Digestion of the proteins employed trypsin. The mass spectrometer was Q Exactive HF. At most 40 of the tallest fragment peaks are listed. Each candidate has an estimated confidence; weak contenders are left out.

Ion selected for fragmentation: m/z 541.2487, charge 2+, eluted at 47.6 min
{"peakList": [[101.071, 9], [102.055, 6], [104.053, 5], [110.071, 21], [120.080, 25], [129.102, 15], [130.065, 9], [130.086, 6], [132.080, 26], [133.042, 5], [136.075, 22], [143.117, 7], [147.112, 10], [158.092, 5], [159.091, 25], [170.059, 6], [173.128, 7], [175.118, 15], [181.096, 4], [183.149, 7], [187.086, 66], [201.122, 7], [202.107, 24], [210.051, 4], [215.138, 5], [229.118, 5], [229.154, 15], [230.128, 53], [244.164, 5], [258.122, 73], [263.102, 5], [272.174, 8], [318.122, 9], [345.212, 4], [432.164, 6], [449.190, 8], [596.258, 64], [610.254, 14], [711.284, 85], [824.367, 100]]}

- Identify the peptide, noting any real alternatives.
  AWIDFNC(+57.02)R
Match confidence: almost certain, 99%
Also possible: n/a

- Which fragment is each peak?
  immonium F (120.08), immonium C(cam) (133.04), y1-17 (158.09), immonium W (159.09), y1 (175.12), internal ID-28 (201.12), internal ID (229.12), a2 (230.13), b2 (258.12), internal DF (263.10), y2-17 (318.12), y3-17 (432.16), y3 (449.19), y4 (596.26), y5 (711.28), y6 (824.37)

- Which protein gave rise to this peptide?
  Metalloendopeptidase (LOC116303691, A0A6P8IRY5, Actinia tenebrosa), residues 408 to 415.

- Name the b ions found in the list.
  b2.